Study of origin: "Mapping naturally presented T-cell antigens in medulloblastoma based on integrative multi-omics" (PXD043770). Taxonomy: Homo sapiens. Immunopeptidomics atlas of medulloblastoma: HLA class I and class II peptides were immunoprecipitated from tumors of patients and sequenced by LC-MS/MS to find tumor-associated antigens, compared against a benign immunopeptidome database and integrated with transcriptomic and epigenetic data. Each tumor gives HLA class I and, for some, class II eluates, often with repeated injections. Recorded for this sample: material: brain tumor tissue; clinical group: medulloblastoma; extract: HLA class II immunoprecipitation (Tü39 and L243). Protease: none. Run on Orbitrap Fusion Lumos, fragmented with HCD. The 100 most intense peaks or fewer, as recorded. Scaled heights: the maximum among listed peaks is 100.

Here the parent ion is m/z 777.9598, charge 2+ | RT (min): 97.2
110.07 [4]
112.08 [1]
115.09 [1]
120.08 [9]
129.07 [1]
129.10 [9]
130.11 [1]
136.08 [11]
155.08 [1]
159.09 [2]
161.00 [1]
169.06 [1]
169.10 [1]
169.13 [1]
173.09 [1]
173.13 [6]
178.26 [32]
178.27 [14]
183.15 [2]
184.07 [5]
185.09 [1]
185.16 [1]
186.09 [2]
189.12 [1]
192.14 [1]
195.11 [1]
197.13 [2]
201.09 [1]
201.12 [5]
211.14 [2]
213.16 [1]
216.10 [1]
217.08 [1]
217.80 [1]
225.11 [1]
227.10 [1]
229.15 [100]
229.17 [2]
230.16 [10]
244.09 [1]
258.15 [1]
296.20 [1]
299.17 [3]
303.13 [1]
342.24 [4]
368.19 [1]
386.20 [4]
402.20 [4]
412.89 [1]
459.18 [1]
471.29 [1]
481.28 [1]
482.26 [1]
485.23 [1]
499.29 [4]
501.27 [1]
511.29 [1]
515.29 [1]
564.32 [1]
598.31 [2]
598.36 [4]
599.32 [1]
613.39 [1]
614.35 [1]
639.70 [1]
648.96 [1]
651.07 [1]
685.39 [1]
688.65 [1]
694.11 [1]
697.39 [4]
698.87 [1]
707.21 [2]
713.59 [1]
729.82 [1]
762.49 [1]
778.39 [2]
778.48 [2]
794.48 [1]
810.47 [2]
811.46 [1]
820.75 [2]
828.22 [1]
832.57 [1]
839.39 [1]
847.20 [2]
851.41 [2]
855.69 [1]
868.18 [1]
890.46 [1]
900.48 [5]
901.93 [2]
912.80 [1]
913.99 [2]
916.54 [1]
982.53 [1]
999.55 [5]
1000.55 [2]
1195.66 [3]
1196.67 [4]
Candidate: SLGQIVSSQVLTLPL, 99%
Mass error: +1.4 ppm | Explained intensity: 51% | Backbone bonds with an ion: 10 of 14 | Protein match: Copine-1 (CPNE1, Q99829) | Protein positions: 100-114 | Organism: Homo sapiens
Annotated peaks: 229.15 (y2); 342.24 (y3); 201.12 (b2); 258.15 (b3); 386.20 (b4); 499.29 (b5); 598.36 (b6); 685.39 (b7); 900.48 (b9); 999.55 (b10); 211.14 (y2-H2O); 368.19 (b4-H2O); 481.28 (b5-H2O); 482.26 (b5-NH3); 1195.66 (b12-H2O); 173.13 (a2); 471.29 (a5); 185.16 (int(IV-CO)); 186.09 (int(GQ)); 213.16 (int(IV)); 216.10 (int(SQ)); 299.17 (int(LGQ)); 303.13 (int(SSQ)); 402.20 (int(VSSQ)); 230.16 (y2 M+1); 1000.55 (b10 M+1); 1196.67 (b12-H2O M+1)